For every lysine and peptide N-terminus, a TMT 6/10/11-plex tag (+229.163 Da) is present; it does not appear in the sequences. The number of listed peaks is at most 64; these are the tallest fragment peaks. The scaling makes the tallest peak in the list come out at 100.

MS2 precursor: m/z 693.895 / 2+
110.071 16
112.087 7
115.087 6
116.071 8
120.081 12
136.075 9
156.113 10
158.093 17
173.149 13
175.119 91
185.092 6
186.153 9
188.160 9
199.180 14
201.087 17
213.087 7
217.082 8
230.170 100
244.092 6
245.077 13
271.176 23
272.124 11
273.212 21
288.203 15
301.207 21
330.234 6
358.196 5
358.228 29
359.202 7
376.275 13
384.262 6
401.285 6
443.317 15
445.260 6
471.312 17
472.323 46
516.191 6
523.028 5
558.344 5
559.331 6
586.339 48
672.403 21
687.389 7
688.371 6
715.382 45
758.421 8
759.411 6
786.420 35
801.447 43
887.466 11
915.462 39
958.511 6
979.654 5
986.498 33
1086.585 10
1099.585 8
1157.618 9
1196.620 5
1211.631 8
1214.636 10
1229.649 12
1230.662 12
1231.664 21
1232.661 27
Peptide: AGIDEAEALIR, probability 99%
PTMs: only the fixed ones | Monoisotopic mass: 1385.7717 Da | Bond coverage: 10 of 10 | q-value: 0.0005 | Precursor neutral mass: 1385.775 Da | Residues whose order the peaks leave open: none
Fragment annotation:
  112.087 imm(R-NH3)
  158.093 y1-NH3
  175.119 y1
  201.087 internal EA
  217.082 internal DE-CO
  230.170 intact tag
  245.077 internal DE
  271.176 y2-NH3
  272.124 internal AEA
  273.212 a1
  288.203 y2
  301.207 b1
  330.234 a2
  358.228 b2
  384.262 y3-NH3
  401.285 y3
  443.317 a3
  471.312 b3
  472.323 y4
  558.344 a4
  586.339 b4
  672.403 y6
  687.389 a5
  715.382 b5
  758.421 a6
  786.420 b6
  801.447 y7
  887.466 a7
  915.462 b7
  986.498 b8
  1086.585 y10
  1099.585 b9

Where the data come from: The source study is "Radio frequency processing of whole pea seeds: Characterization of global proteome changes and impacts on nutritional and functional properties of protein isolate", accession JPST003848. Sample source (organism): Lathyrus oleraceus subsp. oleraceus. Conditions of this sample: material: seed protein isolate. Proteolysis was carried out with trypsin. Mass spectrometer Q Exactive, fragmentation HCD.